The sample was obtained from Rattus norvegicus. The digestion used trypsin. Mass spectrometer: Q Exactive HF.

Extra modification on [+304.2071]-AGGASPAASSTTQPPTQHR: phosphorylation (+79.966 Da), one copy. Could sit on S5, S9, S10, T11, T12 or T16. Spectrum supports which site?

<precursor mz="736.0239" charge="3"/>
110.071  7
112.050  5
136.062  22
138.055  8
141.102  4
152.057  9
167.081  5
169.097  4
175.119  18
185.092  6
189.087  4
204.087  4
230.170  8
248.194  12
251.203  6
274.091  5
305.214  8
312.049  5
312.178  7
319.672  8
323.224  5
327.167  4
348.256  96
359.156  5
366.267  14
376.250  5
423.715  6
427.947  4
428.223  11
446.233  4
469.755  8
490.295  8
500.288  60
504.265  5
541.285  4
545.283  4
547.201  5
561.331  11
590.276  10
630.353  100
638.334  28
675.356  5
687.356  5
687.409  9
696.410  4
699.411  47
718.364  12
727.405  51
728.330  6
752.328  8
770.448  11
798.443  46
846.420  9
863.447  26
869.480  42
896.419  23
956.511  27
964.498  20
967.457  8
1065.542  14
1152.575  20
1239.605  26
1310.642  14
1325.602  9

A fit to b7 at 896.419, y11 at 1239.605 and y12 at 1310.642 is obtained with S5 and not with S9. Checked against b7 at 896.419, y10 at 1152.575 and y11 at 1239.605: S5 fits, no fit for S10. Ion evidence (b7 at 896.419, y10 at 1152.575 and y11 at 1239.605) fits S5, not T11. [+304.2071]-AGGAS[+79.9663]PAASSTTQPPTQHR, modified at S5.

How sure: 99%
Peak annotations:
ion	m/z
y1	175.12
y2	312.18
y4	541.29
y5	638.33
y5^2	319.67
y7	863.45
y8	964.50
y9	1065.54
y10	1152.58
y11	1239.61
y12	1310.64
b1	376.25
b3	490.30
b4	561.33
b5	728.33
b7	896.42
b8	967.46
y6-17	718.36
y7-17	846.42
y7-17^2	423.72
b5-98	630.35
b6-98	727.41
b7-98	798.44
b8-98	869.48
b9-98	956.51
b12-18	1325.60
a1	348.26
internal PA-28	141.10
internal PA	169.10
internal ST	189.09
internal TQP	327.17
imm. H	110.07
tag ion	305.21